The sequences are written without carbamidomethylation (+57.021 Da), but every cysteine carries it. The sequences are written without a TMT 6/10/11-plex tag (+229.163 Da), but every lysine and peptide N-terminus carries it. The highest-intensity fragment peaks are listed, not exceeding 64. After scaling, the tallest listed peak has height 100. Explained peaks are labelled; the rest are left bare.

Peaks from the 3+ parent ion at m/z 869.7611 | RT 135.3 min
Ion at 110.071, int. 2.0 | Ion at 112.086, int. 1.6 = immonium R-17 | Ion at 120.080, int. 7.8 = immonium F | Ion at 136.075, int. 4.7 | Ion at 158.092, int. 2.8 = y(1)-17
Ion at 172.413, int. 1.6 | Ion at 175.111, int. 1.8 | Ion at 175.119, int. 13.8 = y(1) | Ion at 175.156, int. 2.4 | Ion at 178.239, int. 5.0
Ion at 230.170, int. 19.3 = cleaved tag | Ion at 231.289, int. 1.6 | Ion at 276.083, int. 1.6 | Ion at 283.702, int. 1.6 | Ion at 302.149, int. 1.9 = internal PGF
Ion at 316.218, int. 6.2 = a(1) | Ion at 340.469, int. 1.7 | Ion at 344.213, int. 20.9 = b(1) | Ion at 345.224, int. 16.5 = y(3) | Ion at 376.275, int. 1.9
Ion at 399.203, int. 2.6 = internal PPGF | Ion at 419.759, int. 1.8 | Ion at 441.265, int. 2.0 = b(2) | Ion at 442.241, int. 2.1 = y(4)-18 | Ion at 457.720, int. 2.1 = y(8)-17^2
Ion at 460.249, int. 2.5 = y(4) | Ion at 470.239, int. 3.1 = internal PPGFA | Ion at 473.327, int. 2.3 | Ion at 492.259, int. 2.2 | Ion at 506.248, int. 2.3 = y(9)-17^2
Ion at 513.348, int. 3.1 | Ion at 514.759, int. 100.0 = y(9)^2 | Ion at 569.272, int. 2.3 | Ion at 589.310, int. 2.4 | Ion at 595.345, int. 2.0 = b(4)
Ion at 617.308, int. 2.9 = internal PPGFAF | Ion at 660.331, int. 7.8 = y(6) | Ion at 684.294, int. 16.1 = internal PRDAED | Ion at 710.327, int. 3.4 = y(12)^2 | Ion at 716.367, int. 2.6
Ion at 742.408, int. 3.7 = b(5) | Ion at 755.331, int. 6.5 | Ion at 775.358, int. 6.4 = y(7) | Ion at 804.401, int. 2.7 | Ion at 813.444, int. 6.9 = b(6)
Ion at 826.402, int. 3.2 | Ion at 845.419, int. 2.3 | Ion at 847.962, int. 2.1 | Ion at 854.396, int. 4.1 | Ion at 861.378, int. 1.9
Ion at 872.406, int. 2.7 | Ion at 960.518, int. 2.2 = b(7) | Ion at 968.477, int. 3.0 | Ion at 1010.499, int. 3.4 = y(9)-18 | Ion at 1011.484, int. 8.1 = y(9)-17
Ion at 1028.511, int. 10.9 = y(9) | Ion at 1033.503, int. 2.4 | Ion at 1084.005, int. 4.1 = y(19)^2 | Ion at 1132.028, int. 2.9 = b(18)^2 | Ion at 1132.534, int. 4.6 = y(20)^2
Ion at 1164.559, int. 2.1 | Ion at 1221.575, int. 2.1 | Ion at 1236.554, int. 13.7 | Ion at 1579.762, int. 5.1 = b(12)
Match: NPPGFAFVEFEDPRDAEDAVR
Probability correct: 0.99
Modifications: only the fixed ones; Chemical formula: C114[13C]4H172N29[15N]O37; Precursor mass error: +0.4 ppm; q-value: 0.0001; Neutral mass: 2606.261 Da; Stretches of unproven order: P3-G4, V8-E9, F10-D12, P13-R14, A16-E17, A19-V20

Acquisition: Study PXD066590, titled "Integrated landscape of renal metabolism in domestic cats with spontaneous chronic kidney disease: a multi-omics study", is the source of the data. Derived from Felis catus. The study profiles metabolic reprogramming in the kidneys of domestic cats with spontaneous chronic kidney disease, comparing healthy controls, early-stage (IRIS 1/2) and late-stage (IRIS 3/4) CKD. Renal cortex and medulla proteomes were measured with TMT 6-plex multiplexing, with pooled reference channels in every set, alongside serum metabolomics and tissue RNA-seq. Protease for the digest: trypsin. Acquired on Orbitrap Fusion Lumos.